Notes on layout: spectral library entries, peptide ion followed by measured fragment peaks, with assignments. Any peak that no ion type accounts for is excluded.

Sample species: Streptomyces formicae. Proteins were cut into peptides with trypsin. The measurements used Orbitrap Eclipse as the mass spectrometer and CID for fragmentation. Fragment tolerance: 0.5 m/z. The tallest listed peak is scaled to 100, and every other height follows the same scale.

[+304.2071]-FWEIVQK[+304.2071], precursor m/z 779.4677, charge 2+
424.35	21 (a_1)
451.33	49 (y_1)
452.31	84 (b_1)
562.36	20 (y_2-NH3)
579.45	64 (y_2)
610.38	7 (a_2)
638.36	40 (b_2)
678.45	81 (y_3)
739.38	8 (a_3)
767.45	64 (b_3)
770.42	30 (p-H2O++)
791.56	45 (y_4)
852.50	7 (a_4)
880.47	83 (b_4)
881.39	8 (b_4 iso1)
920.66	42 (y_5)
979.53	89 (b_5)
980.48	13 (b_5 iso1)
1106.67	100 (y_6)
Match probability: 99%

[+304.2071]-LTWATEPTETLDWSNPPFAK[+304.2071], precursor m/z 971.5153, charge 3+
383.80	2 (y_4++)
418.30	3 (b_1)
432.24	49 (y_5++)
451.32	11 (y_1)
489.28	2 (y_6++)
522.37	10 (y_2)
523.24	2 (y_2 iso1)
625.82	3 (y_8++)
669.38	4 (y_3)
705.43	4 (b_3)
717.85	4 (b_10++)
765.42	12 (b_11-H2O++)
766.54	19 (y_4)
767.52	7 (y_4 iso1)
774.60	2 (b_11++)
832.00	2 (b_12++)
845.54	3 (y_5-H2O)
863.55	100 (y_5)
864.48	25 (y_5 iso1)
877.50	6 (b_5)
924.96	14 (b_13++)
953.98	10 (y_14++)
1006.60	57 (b_6)
1007.47	14 (b_6 iso1)
1016.52	9 (b_15-H2O++)
1025.70	2 (b_15++)
1047.67	2 (y_7-NH3)
1064.64	11 (y_7)
1065.61	6 (y_7 iso1)
1204.70	3 (b_8)
1333.65	9 (b_9)
1334.75	3 (b_9 iso1)
1348.66	2 (y_9-NH3)
1365.68	4 (y_9)
1547.79	5 (b_11)
1548.82	4 (b_11 iso1)
1662.91	11 (b_12)
1663.81	5 (b_12 iso1)
1848.87	2 (b_13)
1935.89	4 (b_14)
1937.04	2 (b_14 iso1)
Match probability: 99%

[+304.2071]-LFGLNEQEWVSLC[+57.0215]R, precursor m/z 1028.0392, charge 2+
390.31	11 (a_1)
418.30	32 (b_1)
448.25	3 (y_3)
518.29	3 (y_4-NH3)
535.33	21 (y_4)
537.39	4 (a_2)
565.37	20 (b_2)
622.43	12 (b_3)
634.31	12 (y_5)
707.53	7 (a_4)
735.52	19 (b_4)
820.49	37 (y_6)
821.40	4 (y_6 iso1)
849.59	16 (b_5)
850.63	5 (b_5 iso1)
949.55	13 (y_7)
978.62	23 (b_6)
979.49	3 (b_6 iso1)
1060.48	4 (y_8-NH3)
1077.53	26 (y_8)
1078.50	5 (y_8 iso1)
1106.62	15 (b_7)
1188.64	6 (y_9-H2O)
1206.64	15 (y_9)
1207.61	4 (y_9 iso1)
1235.68	44 (b_8)
1236.66	6 (b_8 iso1)
1303.61	5 (y_10-NH3)
1320.62	37 (y_10)
1321.62	6 (y_10 iso1)
1393.79	3 (a_9)
1421.76	21 (b_9)
1422.79	4 (b_9 iso1)
1433.73	13 (y_11)
1473.66	4 (y_12-NH3)
1490.74	61 (y_12)
1491.72	12 (y_12 iso1)
1503.80	4 (b_10-NH3)
1520.85	39 (b_10)
1521.86	7 (b_10 iso1)
1589.99	3 (b_11-H2O)
1607.88	7 (b_11)
1619.79	3 (y_13-H2O)
1620.77	6 (y_13-NH3)
1637.81	100 (y_13)
1638.82	24 (y_13 iso1)
1702.94	7 (b_12-H2O)
1720.93	3 (b_12)
1880.96	9 (b_13)
1881.90	4 (b_13 iso1)
Match probability: 99%